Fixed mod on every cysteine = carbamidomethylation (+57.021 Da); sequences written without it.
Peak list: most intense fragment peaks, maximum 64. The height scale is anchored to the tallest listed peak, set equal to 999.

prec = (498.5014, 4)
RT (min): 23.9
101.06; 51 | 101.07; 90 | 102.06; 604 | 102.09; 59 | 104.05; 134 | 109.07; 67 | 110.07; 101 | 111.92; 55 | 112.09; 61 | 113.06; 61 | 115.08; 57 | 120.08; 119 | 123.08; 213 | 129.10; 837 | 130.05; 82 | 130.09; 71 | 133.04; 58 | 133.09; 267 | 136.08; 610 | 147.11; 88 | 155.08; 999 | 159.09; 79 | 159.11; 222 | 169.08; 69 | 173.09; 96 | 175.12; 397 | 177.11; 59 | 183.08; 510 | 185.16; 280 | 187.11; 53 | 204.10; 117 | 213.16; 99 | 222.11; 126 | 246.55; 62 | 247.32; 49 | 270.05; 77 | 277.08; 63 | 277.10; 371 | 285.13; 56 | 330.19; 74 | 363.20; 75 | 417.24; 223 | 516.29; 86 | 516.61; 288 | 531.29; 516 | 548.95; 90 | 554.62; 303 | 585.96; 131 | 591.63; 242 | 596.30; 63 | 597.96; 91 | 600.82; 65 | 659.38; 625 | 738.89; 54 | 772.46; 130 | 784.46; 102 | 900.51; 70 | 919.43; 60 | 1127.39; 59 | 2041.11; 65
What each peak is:
175.12,y1
417.24,y3
531.29,y4
659.38,y5
330.19,y5 2+
772.46,y6
900.51,y7
516.29,y8 2+
596.30,y9 2+
516.61,y12 3+
554.62,y13 3+
183.08,b2-H2O
102.06,a1
173.09,a2
101.07,immonium Q
104.05,immonium M
112.09,immonium R-NH3
133.04,immonium C(cam)
Shortlist:
* EAENSRLCMQIKNLER: 99%
Modified residues: only the fixed ones
Calculated monoisotopic mass: 1989.9724 Da
Precursor mass error: +2.0 ppm
Share of listed intensity explained: 40%
Bond coverage: 10 of 15
Protein match: Outer dense fiber protein 2 (ODF2, Q5BJF6)
Species: Homo sapiens
Order not fixed by the main ion series: E1-E3, S5-L7, L14-E15

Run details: Organism: Homo sapiens. Recorded for this sample: material: ejaculated spermatozoa. The sample was digested using trypsin. Fragmentation method: HCD.